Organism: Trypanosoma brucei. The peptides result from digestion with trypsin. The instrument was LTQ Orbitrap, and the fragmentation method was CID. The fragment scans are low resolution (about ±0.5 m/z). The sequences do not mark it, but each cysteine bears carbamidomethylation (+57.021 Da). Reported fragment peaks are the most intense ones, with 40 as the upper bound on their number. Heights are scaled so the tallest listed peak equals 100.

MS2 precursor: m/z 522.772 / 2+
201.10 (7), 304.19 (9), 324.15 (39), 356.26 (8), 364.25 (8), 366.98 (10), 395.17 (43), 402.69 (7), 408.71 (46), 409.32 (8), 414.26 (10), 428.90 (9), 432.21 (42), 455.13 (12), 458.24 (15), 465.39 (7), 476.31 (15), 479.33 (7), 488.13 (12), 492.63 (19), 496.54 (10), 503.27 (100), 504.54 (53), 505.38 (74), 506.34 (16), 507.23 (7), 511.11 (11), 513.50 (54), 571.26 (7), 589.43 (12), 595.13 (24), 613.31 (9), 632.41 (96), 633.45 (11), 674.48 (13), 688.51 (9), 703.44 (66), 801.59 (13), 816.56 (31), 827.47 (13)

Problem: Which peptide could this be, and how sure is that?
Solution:
  EVLAEAQER (99%)

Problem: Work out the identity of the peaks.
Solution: {"304.19": "y2", "432.21": "y3", "503.27": "y4", "632.41": "y5", "703.44": "y6", "816.56": "y7", "408.71": "y7²⁺", "613.31": "b6", "414.26": "y3-H2O", "324.15": "b3-H2O", "201.10": "a2", "513.50": "prec-H2O²⁺", "633.45": "y5 isotope"}

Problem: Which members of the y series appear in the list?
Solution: y2, y3, y4, y5, y6 and y7.